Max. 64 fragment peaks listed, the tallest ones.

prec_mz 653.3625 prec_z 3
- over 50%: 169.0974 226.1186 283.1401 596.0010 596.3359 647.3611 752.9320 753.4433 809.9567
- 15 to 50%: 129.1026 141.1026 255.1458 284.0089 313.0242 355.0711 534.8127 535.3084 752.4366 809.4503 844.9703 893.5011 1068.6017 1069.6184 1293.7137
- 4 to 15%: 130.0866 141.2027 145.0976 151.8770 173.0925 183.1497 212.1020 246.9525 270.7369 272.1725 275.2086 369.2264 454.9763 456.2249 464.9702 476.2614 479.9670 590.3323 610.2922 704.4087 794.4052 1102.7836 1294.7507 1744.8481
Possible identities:
1. ATPANPLPQPPKDGDAIKK - 0.90
PTMs: none
Monoisotopic mass: 1957.0633 Da
Share of listed intensity explained: 53%
Bonds covered: 7 of 18
From protein: Glycine receptor subunit alpha-2 (GLRA2, P23416)
Position in protein: 391-409
Species: Homo sapiens
Measured neutral mass: 1957.066 Da
Interpreted peaks: 129.10 (y1-H2O) | 130.09 (y1-NH3) | 145.10 (a2) | 173.09 (b2) | 275.21 (y2) | 283.14 (int(PAN)) | 534.81 (y10++) | 590.33 (y11-NH3++) | 596.00 (y17+++) | 596.34 (y17+++ iso1) | 647.36 (y12++) | 752.44 (y14++) | 809.45 (y15++) | 809.96 (y15++ iso1) | 844.97 (y16++) | 893.50 (y17++) | 1068.60 (y10) | 1293.71 (y12)

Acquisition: Source species: Homo sapiens. The peptides result from digestion with trypsin. Fragmented by HCD.